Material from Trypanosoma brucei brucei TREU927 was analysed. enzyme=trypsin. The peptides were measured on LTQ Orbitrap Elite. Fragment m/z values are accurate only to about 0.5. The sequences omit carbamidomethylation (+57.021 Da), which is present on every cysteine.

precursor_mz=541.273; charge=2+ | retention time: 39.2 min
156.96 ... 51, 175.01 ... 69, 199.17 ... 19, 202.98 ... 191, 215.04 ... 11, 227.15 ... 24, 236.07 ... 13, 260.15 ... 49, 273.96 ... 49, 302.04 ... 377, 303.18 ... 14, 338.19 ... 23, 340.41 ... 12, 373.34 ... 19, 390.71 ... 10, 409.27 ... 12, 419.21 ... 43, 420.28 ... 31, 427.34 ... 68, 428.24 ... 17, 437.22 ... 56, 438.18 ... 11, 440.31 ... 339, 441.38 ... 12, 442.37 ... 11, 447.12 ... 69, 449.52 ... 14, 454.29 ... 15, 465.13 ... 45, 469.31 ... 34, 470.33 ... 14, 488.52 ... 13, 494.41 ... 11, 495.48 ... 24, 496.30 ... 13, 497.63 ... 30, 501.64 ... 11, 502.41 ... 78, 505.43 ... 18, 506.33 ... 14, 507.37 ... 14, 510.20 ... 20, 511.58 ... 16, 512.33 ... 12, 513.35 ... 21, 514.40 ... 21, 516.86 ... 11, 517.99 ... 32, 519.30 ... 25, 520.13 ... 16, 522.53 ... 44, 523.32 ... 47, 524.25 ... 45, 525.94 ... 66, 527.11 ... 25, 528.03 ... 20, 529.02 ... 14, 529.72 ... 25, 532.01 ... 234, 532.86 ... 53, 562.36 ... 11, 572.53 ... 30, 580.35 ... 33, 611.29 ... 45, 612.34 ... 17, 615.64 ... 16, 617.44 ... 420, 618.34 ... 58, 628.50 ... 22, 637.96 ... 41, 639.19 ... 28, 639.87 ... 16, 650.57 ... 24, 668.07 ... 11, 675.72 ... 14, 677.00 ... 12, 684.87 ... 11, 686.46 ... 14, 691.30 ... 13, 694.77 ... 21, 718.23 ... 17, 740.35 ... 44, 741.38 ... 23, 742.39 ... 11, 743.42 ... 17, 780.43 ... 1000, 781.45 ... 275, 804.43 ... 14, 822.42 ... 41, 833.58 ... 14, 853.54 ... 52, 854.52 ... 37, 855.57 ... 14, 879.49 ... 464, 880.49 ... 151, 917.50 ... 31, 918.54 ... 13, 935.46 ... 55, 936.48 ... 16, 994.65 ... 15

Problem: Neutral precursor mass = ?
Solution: The value is 1080.531 Da, the product of (m/z − 1.00728) and 2.

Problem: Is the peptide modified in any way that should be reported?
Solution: None.

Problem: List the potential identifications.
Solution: SDVYDELLK
Match probability: 99%

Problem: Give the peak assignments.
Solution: 780.43: y(6); 879.49: y(7); 617.44: y(5); 302.04: b(3); 440.31: y(7)^2; 781.45: y(6) iso1; 532.01: precursor-18^2; 202.98: b(2); 880.49: y(7) iso1; 502.41: y(4); 447.12: b(4)-18; 175.01: a(2); 618.34: y(5) iso1; 437.22: a(4); 935.46: b(8); 260.15: y(2); 465.13: b(4); 822.42: b(7); 580.35: b(5); 917.50: b(8)-18; 936.48: b(8) iso1; 918.54: b(8)-18 iso1